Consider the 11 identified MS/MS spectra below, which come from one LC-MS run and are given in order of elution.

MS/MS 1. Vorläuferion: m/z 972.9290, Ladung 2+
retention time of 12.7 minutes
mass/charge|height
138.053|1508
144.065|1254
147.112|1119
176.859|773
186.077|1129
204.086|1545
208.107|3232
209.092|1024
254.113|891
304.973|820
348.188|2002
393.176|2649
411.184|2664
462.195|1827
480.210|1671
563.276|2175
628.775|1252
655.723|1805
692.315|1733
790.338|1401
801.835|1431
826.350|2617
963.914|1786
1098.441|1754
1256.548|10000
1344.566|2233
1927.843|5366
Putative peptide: QPTTSSSPTDNHESQNSK
Chance of being right: 90%
Assigned peaks: 147.112: y1; 208.107: b2-H2O; 209.092: b2-NH3; 348.188: y3; 411.184: b4-NH3; 563.276: y5; 628.775: y11 2+; 692.315: y6; 790.338: b15-H2O 2+; 963.914: prec-H2O 2+; 1256.548: y11

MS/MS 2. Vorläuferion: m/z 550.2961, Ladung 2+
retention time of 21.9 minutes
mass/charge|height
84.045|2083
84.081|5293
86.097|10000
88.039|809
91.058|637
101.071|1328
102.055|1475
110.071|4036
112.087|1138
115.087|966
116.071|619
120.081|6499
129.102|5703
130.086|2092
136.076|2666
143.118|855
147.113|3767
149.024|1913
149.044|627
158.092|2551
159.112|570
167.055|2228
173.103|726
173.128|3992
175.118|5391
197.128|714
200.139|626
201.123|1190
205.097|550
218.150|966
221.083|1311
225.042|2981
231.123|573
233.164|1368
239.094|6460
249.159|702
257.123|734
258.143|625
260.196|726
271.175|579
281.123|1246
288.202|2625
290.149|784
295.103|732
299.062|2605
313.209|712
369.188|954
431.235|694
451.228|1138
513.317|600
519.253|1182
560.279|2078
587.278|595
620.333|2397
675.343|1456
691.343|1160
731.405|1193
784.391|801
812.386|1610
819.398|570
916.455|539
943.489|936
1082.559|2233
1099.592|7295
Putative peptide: RPDVQSEIR
Chance of being right: 99%
Assigned peaks: 84.045: Imm-E-H2O; 86.097: Imm-L/I; 88.039: Imm-D; 101.071: Imm-Q; 102.055: Imm-E; 112.087: Imm-R-NH3; 158.092: y1-NH3; 175.118: y1; 271.175: y2-NH3; 288.202: y2; 290.149: b5-NH3 2+; 369.188: b3; 451.228: b4-NH3; 731.405: y6; 784.391: a7; 812.386: b7; 943.489: y8

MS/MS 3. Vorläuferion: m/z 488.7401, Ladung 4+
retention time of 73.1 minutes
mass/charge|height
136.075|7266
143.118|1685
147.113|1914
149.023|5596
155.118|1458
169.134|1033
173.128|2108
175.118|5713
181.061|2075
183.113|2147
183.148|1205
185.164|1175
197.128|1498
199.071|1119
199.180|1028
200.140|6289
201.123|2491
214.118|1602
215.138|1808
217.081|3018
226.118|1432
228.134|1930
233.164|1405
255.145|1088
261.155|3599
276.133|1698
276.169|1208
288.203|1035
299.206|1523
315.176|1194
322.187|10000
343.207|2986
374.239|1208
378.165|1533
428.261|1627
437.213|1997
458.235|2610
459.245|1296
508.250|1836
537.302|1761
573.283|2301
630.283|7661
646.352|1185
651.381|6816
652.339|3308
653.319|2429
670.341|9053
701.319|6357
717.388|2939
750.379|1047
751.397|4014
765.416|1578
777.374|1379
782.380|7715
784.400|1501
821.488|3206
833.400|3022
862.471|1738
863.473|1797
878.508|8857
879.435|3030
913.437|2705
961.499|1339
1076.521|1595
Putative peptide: DELENFKDKYPNHFR
Chance of being right: 99%
Assigned peaks: 136.075: Imm-Y; 175.118: y1; 217.081: a2; 322.187: y2; 459.245: y3; 573.283: y4; 653.319: y5-NH3; 670.341: y5; 833.400: y6; 961.499: y7; 1076.521: y8
Likely interfering peptide: VGGIYTVIR, 2+, precursor 489.29. Ions: 214.118: b3; 288.203: y2; 651.381: y5; 821.488: y7; 878.508: y8

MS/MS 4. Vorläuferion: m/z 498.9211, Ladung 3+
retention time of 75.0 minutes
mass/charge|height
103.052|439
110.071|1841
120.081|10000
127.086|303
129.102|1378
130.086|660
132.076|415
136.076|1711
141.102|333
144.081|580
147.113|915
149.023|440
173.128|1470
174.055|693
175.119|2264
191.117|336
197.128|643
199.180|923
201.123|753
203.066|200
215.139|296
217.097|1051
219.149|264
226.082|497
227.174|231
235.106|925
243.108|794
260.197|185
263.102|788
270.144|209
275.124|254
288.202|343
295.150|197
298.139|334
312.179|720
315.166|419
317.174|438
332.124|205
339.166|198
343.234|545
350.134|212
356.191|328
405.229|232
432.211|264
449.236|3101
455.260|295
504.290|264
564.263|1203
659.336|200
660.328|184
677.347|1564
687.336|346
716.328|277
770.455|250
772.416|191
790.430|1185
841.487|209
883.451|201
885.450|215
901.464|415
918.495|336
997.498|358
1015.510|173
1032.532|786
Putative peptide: FDSINQLIDHHR
Chance of being right: 99%
Assigned peaks: 110.071: Imm-H; 120.081: Imm-F; 173.128: SI-CO internal; 175.119: y1; 199.180: LI-CO internal; 201.123: SI internal; 203.066: DS internal; 227.174: LI internal; 235.106: a2; 243.108: NQ internal; 263.102: b2; 275.124: HH internal; 295.150: y2-NH3; 312.179: y2; 315.166: SIN internal; 332.124: b3-H2O; 350.134: b3; 356.191: INQ internal; 432.211: y3-NH3; 449.236: y3; 564.263: y4; 659.336: y5-H2O; 677.347: y5; 772.416: y6-H2O; 790.430: y6; 901.464: y7-NH3; 918.495: y7; 1015.510: y8-NH3; 1032.532: y8

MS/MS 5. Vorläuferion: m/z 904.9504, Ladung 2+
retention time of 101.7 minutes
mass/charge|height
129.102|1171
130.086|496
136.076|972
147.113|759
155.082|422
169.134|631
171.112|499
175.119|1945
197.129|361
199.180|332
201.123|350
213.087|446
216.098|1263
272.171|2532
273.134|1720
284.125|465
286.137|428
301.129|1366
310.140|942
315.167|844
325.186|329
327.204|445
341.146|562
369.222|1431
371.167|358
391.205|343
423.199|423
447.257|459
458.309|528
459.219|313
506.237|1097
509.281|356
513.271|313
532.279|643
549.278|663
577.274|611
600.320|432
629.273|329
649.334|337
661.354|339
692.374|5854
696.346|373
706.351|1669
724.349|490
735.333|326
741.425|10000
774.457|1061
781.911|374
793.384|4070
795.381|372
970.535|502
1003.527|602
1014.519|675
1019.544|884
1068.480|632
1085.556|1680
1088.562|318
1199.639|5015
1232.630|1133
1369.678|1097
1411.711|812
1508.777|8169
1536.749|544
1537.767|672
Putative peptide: ADGPVHFASADPGEGLLR
Chance of being right: 90%
Assigned peaks: 175.119: y1; 216.098: a3; 284.125: ADP internal; 341.146: b4; 458.309: y4; 549.278: a6; 577.274: b6; 696.346: a7; 724.349: b7; 741.425: y7; 795.381: b8; 1014.519: y10; 1068.480: b11; 1085.556: y11; 1232.630: y12; 1369.678: y13

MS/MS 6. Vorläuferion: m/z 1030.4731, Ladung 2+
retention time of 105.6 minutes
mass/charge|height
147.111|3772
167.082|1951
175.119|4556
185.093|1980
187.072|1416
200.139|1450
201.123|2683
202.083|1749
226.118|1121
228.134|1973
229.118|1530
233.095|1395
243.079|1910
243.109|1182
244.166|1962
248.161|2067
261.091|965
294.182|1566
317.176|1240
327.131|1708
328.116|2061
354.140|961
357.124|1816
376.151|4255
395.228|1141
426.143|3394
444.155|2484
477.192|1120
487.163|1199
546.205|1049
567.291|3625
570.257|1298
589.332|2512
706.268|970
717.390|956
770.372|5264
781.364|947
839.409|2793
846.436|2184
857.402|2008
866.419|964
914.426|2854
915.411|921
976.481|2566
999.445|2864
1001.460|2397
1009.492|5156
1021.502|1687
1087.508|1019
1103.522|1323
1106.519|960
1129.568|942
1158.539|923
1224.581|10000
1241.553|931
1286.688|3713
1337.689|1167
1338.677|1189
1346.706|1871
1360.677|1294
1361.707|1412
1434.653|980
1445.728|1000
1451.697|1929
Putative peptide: KYYDGYENIGSPYDTFK
Chance of being right: 90%
Assigned peaks: 147.111: y1; 294.182: y2; 395.228: y3; 570.257: b4; 770.372: y6; 857.402: y7; 914.426: y8; 1009.492: y9-H2O

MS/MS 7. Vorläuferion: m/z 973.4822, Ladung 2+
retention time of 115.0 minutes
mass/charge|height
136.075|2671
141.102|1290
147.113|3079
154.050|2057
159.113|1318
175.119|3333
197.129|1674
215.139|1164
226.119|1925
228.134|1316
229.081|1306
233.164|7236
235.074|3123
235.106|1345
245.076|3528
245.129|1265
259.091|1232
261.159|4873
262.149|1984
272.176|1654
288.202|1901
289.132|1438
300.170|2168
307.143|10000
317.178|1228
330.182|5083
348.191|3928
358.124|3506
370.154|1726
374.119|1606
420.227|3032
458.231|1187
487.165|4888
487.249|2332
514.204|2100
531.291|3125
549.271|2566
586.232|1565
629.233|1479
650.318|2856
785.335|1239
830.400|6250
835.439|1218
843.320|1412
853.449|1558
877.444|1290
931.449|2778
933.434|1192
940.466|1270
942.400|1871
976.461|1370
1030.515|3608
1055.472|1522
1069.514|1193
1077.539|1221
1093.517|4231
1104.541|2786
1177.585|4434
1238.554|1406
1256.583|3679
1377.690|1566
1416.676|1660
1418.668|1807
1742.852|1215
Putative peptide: LFSVDKYSENLTEIC(cam)K
Chance of being right: 99%
Assigned peaks: 136.075: Imm-Y; 147.113: y1; 233.164: a2; 261.159: b2; 289.132: y2-H2O; 307.143: y2; 330.182: b3-H2O; 348.191: b3; 420.227: y3; 549.271: y4; 650.318: y5; 835.439: b7-H2O; 853.449: b7; 877.444: y7; 940.466: b8; 1069.514: b9; 1093.517: y9; 1256.583: y10
Likely interfering peptide: SM(ox)VDDAVFC(cam)HSHNNLFVTPSDNELR, 3+, precursor 974.10. Ions: 175.119: y1; 235.074: b2; 288.202: y2; 531.291: y4; 830.400: y7; 931.449: y8; 1030.515: y9; 1177.585: y10; 1742.852: y15

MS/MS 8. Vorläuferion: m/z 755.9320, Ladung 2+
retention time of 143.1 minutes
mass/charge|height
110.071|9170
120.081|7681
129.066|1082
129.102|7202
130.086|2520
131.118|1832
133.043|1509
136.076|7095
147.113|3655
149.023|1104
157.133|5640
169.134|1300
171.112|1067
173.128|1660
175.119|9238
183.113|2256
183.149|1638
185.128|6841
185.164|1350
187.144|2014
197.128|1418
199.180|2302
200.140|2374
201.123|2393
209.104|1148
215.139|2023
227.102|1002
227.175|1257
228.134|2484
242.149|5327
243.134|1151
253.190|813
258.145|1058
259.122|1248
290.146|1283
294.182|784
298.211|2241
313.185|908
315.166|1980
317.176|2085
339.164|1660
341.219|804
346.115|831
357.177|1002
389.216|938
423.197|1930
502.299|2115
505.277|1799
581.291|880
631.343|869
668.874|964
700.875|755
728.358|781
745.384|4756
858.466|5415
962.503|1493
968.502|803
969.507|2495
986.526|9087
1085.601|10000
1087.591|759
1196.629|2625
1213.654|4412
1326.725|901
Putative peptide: ALLQVQLNELVDR
Chance of being right: 99%
Assigned peaks: 157.133: a2; 175.119: y1; 185.128: b2; 199.180: LL-CO internal; 200.140: QV-CO internal; 215.139: EL-CO internal; 227.175: LL internal; 228.134: QV internal; 242.149: LQ internal; 243.134: EL internal; 290.146: y2; 298.211: b3; 339.164: LNE-H2O internal; 341.219: LQV internal; 357.177: LNE internal; 389.216: y3; 502.299: y4; 631.343: y5; 728.358: y6-NH3; 745.384: y6; 858.466: y7; 969.507: y8-NH3; 986.526: y8; 1085.601: y9; 1196.629: y10-NH3; 1213.654: y10

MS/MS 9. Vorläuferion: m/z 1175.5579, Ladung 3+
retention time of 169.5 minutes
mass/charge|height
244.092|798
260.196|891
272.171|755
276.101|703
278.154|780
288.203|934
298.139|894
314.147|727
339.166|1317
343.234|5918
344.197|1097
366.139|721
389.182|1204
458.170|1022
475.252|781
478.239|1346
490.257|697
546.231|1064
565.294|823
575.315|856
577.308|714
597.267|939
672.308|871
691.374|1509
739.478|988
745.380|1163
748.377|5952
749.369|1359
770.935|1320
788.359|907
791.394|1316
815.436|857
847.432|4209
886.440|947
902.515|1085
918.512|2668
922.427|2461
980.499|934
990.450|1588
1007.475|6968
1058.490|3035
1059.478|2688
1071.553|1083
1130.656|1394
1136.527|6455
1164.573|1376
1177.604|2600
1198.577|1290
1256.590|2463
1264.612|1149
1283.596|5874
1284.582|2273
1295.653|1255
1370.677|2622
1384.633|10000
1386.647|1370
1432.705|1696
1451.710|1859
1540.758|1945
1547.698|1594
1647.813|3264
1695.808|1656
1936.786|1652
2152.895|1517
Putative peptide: HSKPIQQVIVEITDGGC(cam)DYTFEC(cam)VGNVATMR
Chance of being right: 90%
Assigned peaks: 478.239: y4; 577.308: y5; 748.377: y7; 847.432: y8; 918.512: b8; 980.499: b18-H2O 2+; 990.450: y9-NH3; 1007.475: y9; 1130.656: b10; 1136.527: y10; 1283.596: y11; 1384.633: y12; 1547.698: y13; 1936.786: y17; 2152.895: y19

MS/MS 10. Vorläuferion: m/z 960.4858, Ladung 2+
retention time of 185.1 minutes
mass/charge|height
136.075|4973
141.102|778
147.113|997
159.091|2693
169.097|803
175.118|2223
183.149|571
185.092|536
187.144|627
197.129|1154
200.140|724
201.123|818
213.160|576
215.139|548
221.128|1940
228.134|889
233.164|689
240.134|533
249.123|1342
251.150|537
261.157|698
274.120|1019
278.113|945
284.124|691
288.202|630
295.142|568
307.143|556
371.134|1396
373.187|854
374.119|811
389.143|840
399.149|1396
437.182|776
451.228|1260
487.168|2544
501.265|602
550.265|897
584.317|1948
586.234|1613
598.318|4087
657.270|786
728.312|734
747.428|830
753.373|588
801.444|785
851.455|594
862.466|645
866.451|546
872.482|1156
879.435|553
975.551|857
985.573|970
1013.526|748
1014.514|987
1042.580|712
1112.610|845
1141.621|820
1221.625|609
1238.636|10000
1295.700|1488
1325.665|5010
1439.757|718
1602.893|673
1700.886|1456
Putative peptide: FGYNLSPQFINFMVSR
Chance of being right: 90%
Assigned peaks: 136.075: Imm-Y; 175.118: y1; 373.187: PQF internal; 753.373: y6; 866.451: y7; 1013.526: y8; 1221.625: y10-NH3; 1238.636: y10; 1325.665: y11

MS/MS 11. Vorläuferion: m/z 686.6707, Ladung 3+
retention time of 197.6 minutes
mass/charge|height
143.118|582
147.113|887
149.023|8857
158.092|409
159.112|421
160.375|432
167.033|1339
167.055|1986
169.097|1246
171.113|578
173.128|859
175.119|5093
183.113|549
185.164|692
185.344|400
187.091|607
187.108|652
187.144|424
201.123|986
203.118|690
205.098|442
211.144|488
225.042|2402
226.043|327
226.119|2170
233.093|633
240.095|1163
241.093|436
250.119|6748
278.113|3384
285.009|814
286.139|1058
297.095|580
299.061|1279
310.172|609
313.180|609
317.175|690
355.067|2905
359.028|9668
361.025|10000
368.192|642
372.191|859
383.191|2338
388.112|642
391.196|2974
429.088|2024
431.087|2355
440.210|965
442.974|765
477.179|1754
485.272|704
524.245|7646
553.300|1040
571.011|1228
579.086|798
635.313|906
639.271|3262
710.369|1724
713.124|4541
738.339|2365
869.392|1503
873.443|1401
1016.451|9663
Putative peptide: NYIPAVDGLVFMVDAYDR
Chance of being right: 90%
Assigned peaks: 158.092: y1-NH3; 175.119: y1; 250.119: a2; 278.113: b2; 286.139: AVD internal; 383.191: PAVD internal; 391.196: b3; 440.210: PAVDG internal; 524.245: y4; 553.300: PAVDGL internal; 639.271: y5; 738.339: y6; 1016.451: y8

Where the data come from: Taxon: Schistosoma mansoni. Sample conditions: material: male head; time: adult, 45 days after mouse infection; sex: male. The protease used was trypsin.